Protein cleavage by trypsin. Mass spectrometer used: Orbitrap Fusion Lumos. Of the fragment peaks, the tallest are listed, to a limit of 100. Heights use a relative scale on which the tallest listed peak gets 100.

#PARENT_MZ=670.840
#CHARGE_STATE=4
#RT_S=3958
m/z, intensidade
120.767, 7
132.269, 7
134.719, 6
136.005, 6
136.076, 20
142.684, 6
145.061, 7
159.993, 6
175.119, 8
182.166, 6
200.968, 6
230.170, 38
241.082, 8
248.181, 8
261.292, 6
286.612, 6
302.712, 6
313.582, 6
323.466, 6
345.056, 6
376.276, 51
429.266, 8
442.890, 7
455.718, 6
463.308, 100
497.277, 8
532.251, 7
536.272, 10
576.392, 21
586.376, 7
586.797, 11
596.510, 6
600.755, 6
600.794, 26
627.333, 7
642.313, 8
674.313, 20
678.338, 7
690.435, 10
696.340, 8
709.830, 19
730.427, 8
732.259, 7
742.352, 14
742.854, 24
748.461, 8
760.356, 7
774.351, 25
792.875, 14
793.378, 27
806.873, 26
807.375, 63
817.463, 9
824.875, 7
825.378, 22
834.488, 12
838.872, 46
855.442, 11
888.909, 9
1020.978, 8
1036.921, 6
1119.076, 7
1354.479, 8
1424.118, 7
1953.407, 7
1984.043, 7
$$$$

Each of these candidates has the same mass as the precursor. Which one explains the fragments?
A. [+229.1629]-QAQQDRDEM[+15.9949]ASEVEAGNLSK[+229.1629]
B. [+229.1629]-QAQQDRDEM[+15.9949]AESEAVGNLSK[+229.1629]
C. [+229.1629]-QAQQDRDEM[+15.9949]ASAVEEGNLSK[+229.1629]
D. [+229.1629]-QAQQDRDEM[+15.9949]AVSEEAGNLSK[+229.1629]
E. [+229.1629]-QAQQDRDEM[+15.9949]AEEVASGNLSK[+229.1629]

E, peptide [+229.1629]-QAQQDRDEM[+15.9949]AEEVASGNLSK[+229.1629]. The counts of b and y ions that match are 9 for A, 10 for B, 9 for C, 9 for D and 12 for E.

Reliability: 99%
Fragment assignments: y1 +K[+229.1629] at 376.276; y2 +S at 463.308; y3 +L at 576.392; y4 +N at 690.435; y6 +SG at 834.488; b2 +[+229.1629]-QA at 429.266; b7++ at 536.272; b8++ +E at 600.794; b9++ +M[+15.9949] at 674.313; b10++ +A at 709.830; b11++ +E at 774.351; b12++ +E at 838.872; y5-NH3 at 730.427; y6-NH3 at 817.463; whole tag at 230.170